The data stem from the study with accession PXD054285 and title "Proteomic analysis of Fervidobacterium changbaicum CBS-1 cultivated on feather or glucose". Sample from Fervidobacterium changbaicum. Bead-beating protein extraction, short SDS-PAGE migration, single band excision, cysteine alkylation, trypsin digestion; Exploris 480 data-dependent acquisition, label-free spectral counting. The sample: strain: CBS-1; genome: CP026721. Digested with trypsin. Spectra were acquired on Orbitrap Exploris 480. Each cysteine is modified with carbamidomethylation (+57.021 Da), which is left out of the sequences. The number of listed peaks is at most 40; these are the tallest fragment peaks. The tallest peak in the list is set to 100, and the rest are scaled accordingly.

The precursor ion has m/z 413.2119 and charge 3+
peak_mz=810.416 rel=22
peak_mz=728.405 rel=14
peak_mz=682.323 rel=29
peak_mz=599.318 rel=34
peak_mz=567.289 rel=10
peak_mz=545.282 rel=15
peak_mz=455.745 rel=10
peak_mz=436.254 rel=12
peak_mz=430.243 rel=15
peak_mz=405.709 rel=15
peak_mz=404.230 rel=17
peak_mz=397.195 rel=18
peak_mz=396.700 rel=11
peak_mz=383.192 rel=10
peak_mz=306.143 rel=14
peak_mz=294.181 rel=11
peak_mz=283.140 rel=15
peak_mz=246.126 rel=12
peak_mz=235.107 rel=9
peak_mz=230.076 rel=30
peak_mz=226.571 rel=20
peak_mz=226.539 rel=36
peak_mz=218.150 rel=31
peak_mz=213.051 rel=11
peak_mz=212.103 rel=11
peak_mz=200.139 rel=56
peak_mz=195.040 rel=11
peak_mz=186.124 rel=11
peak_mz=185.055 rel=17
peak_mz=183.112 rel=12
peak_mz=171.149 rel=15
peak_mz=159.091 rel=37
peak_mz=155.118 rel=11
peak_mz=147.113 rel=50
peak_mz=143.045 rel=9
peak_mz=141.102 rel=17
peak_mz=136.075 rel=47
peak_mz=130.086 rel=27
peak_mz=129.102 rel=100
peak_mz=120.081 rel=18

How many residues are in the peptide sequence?
Peptide length = 10 residues.

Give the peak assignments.
129.102: y1-H2O+
130.086: y1-NH3+
136.075: immonium Y
147.113: y1+
159.091: immonium W
200.139: y2-H2O+
213.051: b2-NH3+
218.150: y2+
230.076: b2+
396.700: y6-H2O++
397.195: y6-NH3++
404.230: y3+
405.709: y6++
567.289: y4+
682.323: y5+
810.416: y6+

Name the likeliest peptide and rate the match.
DNVVKDYWAK (99%)

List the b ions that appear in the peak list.
b2.

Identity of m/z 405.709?
Assignment for m/z 405.709: y6++, i.e. the last 6 residues (KDYWAK), charge 2+.